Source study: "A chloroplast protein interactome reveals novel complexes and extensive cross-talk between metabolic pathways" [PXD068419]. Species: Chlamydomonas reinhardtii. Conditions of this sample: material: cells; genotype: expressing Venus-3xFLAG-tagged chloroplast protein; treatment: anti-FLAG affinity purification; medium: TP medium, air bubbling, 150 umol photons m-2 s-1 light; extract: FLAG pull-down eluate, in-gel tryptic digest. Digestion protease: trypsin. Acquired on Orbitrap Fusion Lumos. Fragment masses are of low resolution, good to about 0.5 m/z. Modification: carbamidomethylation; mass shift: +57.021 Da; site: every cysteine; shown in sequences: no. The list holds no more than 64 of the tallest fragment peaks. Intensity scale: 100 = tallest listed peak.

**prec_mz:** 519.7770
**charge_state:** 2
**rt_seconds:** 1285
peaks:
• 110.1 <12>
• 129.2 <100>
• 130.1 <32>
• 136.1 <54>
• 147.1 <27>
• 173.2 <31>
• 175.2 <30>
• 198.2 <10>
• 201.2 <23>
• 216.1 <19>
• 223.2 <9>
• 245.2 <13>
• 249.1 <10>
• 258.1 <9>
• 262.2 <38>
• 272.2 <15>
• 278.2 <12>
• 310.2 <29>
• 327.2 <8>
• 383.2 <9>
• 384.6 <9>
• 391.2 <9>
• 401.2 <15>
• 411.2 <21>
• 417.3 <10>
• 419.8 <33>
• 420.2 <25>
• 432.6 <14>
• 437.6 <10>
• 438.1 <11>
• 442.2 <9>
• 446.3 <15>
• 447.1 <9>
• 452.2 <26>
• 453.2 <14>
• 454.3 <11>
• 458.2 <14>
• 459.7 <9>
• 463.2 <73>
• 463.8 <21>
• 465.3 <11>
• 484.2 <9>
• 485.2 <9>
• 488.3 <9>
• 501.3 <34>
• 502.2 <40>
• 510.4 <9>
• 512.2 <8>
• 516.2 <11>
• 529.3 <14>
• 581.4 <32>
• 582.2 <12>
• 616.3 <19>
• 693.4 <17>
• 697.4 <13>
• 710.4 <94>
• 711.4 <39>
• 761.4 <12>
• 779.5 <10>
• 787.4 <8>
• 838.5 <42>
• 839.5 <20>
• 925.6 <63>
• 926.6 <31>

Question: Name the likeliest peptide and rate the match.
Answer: ISKEEAAYK, 99%

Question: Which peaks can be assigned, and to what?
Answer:
| m/z | ion |
|---|---|
| 129.2 | y1-H2O |
| 136.1 | immonium Y |
| 147.1 | y1 |
| 173.2 | a2 |
| 201.2 | b2 |
| 310.2 | y2 |
| 419.8 | y7^2 |
| 452.2 | y4 |
| 463.2 | y8^2 |
| 581.4 | y5 |
| 582.2 | y5+i |
| 693.4 | y6-NH3 |
| 710.4 | y6 |
| 711.4 | y6+i |
| 838.5 | y7 |
| 839.5 | y7+i |
| 925.6 | y8 |
| 926.6 | y8+i |

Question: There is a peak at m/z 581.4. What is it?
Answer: m/z 581.4 is y5: the last 5 residues (EAAYK), charge 1+.

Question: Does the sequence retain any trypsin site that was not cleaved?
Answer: Yes: after K3 (1 in all).

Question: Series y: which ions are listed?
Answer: y1, y2, y4, y5, y6, y7 and y8.

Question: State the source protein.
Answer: 40S ribosomal protein S4 (CHLRE_06g308250v5, A8IMP6), residues 114 to 122.